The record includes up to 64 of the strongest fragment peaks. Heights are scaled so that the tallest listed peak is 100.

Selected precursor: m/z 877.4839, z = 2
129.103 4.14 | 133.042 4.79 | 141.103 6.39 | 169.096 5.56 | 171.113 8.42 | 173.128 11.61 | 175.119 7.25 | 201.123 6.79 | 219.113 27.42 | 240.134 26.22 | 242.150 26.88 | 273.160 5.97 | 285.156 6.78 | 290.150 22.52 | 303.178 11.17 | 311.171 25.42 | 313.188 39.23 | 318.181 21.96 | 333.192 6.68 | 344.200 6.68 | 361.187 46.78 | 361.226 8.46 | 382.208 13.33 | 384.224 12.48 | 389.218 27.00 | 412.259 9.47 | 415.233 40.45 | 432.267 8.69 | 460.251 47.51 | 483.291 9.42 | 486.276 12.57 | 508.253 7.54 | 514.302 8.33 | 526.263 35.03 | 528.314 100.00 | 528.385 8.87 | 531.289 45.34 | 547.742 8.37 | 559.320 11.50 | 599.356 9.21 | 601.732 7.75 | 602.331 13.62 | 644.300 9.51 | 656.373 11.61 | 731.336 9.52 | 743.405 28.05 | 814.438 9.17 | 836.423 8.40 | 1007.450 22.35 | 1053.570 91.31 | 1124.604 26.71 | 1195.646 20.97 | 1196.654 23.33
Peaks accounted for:
- y1-H2O, 129.103
- AP-CO internal, 141.103
- AP internal, 169.096
- AV internal, 171.113
- y2-NH3, 201.123
- b2, 219.113
- AAP internal, 240.134
- AVA internal, 242.150
- AAAA internal, 285.156
- AAPA internal, 311.171
- AVAA internal, 313.188
- b3, 318.181
- a4, 361.226
- PAAAA internal, 382.208
- b4, 389.218
- b5, 460.251
- y6, 528.314
- b6, 559.320
- y7, 599.356
- y8, 656.373
- y9, 743.405
- y10, 814.438
- y13, 1053.570
- y14, 1124.604
- y15, 1195.646
- y15 isotope, 1196.654
What it could be:
#1 FAVAAVAAPAAASGAPAAAAK (prob. 99%)
PTMs: none
Elemental formula: C79H128N22O23
Theoretical neutral mass: 1752.9523 Da
Share of listed intensity explained: 61%
Bond coverage: 12 of 20
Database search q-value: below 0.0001
Protein match: Large ribosomal subunit protein uL10 (P50346)
Protein positions: 278-298
Taxon: Glycine max
Observed mass: 1752.953 Da
Residues whose order the peaks leave open: F1-A2, P9-A11, P16-K21

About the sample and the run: The specimen is from Glycine max. Leaf protein extracted with a plant total protein kit after methanol/acetone washes, tryptic digestion, shotgun LC-MS/MS on Orbitrap, Mascot search against soybean RefSeq. Sample conditions: material: leaf; setting: growth chamber, vermiculite; time: 28 days after planting. Cleavage enzyme: trypsin. The instrument used was Q Exactive HF.